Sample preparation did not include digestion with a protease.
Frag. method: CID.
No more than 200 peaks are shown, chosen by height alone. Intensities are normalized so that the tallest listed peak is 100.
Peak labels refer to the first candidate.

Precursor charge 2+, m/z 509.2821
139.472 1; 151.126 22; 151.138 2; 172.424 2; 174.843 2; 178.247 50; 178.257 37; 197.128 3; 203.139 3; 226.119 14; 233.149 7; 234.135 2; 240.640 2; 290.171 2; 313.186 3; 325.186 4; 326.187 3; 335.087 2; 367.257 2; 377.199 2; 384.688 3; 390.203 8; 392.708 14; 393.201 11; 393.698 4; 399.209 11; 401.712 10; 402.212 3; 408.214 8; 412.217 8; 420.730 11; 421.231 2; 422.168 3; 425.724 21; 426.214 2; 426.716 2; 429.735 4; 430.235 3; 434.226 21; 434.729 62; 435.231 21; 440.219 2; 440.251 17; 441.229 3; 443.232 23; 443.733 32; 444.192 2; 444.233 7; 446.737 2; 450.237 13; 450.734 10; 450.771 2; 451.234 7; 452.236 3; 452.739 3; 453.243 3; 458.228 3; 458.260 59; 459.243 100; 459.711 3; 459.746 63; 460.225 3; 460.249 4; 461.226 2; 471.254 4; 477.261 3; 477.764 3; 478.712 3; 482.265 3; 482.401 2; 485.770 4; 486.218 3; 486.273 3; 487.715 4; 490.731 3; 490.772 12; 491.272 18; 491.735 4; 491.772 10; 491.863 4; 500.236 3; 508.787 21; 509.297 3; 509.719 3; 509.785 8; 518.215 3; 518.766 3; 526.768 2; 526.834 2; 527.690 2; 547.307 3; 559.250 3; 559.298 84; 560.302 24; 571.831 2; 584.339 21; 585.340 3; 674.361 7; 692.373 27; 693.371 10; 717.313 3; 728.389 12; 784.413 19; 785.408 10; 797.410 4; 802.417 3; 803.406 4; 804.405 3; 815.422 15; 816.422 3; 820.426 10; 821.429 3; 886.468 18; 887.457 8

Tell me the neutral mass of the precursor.
With 1.00728 as the proton mass, (m/z − 1.00728) × 2 = 1016.550 Da.

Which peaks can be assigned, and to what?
[(203.139, "y_2"), (290.171, "y_3"), (377.199, "y_4"), (434.226, "y_5"), (547.307, "y_6"), (313.186, "b_3"), (471.254, "b_5"), (584.339, "b_6"), (728.389, "b_8"), (815.422, "b_9"), (408.214, "b_9^2"), (886.468, "b_10"), (443.733, "b_10^2"), (797.410, "b_9-H2O"), (399.209, "b_9-H2O^2"), (434.729, "b_10-H2O^2"), (435.231, "b_10-H2O^2 iso1"), (444.233, "b_10^2 iso1"), (585.340, "b_6 iso1"), (816.422, "b_9 iso1")]

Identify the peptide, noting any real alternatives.
SPKSALGSSAL (very strong)
Probable second peptide in the scan: VPQPHPQTL, 2+, precursor 508.78. Ions: b_2 197.128, y_2 233.149, b_3 325.186, y_4 458.260, b_5 559.298, y_6 692.373, y_7 820.426